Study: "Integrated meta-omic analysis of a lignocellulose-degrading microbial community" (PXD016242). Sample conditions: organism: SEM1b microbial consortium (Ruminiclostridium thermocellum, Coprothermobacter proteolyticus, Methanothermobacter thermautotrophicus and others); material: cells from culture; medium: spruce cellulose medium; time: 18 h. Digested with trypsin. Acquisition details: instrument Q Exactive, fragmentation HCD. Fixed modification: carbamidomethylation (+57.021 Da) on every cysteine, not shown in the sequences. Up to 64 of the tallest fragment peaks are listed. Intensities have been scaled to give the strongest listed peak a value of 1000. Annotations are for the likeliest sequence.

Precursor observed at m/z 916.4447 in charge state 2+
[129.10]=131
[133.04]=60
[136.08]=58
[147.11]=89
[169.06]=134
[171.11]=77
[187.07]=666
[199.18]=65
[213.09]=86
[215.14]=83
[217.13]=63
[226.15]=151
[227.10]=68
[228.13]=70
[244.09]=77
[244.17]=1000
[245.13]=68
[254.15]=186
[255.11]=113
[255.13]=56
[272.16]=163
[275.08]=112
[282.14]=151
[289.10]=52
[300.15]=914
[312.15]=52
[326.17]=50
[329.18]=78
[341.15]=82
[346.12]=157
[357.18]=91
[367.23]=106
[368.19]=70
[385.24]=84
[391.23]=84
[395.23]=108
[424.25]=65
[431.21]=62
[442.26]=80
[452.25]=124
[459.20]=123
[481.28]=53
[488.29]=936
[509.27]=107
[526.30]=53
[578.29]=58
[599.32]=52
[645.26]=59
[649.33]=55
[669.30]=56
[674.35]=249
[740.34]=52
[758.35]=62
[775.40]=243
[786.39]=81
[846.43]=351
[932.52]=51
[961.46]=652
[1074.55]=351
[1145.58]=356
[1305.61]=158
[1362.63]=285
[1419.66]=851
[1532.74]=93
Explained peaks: 147.11 = y1 +K, 244.17 = y2 +P, 391.23 = y3 +F, 488.29 = y4 +P, 674.35 = y6 +GE, 775.40 = y7 +T, 846.43 = y8 +A, 961.46 = y9 +D, 1074.55 = y10 +I, 1145.58 = y11 +A, 1305.61 = y12 +C, 1362.63 = y13 +G, 1419.66 = y14 +G, 1532.74 = y15 +L, 187.07 = b2 +EG, 300.15 = b3 +L, 758.35 = b8, 129.10 = y1-H2O, 226.15 = y2-H2O, 599.32 = y5-H2O, 169.06 = b2-H2O, 282.14 = b3-H2O, 395.23 = b4-H2O, 452.25 = b5-H2O, 509.27 = b6-H2O, 669.30 = b7-H2O, 740.34 = b8-H2O, 272.16 = a3, 171.11 = GL internal, 217.13 = PF-CO internal, 227.10 = EP internal, 228.13 = LGG internal, 245.13 = PF internal, 275.08 = GGC internal, 289.10 = GCA internal, 346.12 = GGCA internal, 133.04 = immonium C(cam)
Potential peptides:
  EGLLGGCAIDATGEPFPK: 0.99
Modified residues: only the fixed ones
Elemental formula: C80H126N20O27S
Precursor mass error: -4.0 ppm
Backbone bonds with an ion: 15 of 17
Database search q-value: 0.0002
From protein: 3-isopropylmalate dehydrogenase (leuB, A3DHI2)
Species: Acetivibrio thermocellus
Observed mass: 1830.875 Da
Order not shown by the fragments: E1-G2, G13-E14